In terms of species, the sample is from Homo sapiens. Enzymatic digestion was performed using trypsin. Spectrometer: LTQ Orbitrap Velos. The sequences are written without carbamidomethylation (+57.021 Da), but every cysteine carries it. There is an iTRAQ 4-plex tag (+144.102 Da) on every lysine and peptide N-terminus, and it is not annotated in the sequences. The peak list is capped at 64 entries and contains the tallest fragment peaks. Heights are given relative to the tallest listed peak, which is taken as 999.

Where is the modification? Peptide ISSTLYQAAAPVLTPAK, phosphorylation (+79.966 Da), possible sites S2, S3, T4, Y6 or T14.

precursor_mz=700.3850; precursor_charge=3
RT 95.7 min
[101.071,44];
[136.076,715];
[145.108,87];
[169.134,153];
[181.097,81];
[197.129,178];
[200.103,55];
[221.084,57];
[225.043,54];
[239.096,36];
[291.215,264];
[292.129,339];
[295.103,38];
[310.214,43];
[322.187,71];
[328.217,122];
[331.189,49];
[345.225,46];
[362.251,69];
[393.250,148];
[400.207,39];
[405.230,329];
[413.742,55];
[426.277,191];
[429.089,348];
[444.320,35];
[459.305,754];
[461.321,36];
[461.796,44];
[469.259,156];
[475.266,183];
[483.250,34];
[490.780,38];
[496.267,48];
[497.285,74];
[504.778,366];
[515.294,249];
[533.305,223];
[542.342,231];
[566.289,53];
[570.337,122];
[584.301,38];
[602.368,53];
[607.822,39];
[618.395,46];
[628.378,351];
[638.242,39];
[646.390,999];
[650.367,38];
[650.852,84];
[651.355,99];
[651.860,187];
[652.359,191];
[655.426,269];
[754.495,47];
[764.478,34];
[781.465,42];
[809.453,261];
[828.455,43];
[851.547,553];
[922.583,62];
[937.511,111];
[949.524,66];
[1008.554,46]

The fragment evidence, y7++ at 475.266, b6 at 809.453 and b7 at 937.511, agrees with T14 but not with Y6. ion(s): b4 at 533.305, b5 at 646.390 and b6 at 809.453 | fits: T14 | does not fit: T4. The fragment evidence, b4 at 533.305, b5 at 646.390 and b6 at 809.453, agrees with T14 but not with S3. site: T14 | peptide: ISSTLYQAAAPVLT[+79.9663]PAK.

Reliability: 99%
Marked peaks:
- y1, 291.22
- y2, 362.25
- y3, 459.31
- y7, 949.52
- y7++, 475.27
- b2, 345.23
- b4, 533.31
- b5, 646.39
- b6, 809.45
- b7, 937.51
- b8, 1008.55
- y4-H3PO4, 542.34
- y5-H3PO4, 655.43
- y5-H3PO4++, 328.22
- y6-H3PO4, 754.50
- y7-H3PO4, 851.55
- y7-H3PO4++, 426.28
- y8-H3PO4, 922.58
- y8-H3PO4++, 461.80
- b4-H2O, 515.29
- b5-H2O, 628.38
- a5, 618.40
- int. PV-CO, 169.13
- int. PV, 197.13
- int. QA, 200.10
- int. YQ, 292.13
- int. LT[+79.9663], 295.10
- int. PVL, 310.21
- immonium Q, 101.07
- immonium Y, 136.08
- whole tag, 145.11